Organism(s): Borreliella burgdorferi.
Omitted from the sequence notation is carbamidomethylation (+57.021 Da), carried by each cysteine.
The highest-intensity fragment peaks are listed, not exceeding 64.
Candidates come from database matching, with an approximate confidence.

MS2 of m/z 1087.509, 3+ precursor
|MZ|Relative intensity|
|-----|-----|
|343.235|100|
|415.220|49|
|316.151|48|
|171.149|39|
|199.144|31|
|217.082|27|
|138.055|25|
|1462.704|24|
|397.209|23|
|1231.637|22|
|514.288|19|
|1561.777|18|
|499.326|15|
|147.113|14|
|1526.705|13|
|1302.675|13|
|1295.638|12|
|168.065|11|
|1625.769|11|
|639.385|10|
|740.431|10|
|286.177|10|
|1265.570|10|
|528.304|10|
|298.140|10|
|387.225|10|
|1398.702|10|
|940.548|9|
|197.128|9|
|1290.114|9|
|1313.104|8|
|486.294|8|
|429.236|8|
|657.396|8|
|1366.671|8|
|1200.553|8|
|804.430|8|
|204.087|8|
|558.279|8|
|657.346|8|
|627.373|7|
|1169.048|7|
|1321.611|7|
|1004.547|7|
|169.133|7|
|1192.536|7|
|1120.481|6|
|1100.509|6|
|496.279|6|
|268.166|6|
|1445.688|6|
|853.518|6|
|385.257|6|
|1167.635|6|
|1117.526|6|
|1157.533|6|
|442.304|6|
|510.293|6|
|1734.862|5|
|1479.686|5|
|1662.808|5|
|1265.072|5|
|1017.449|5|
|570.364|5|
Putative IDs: no reliable match
Precursor neutral mass: 3259.505 Da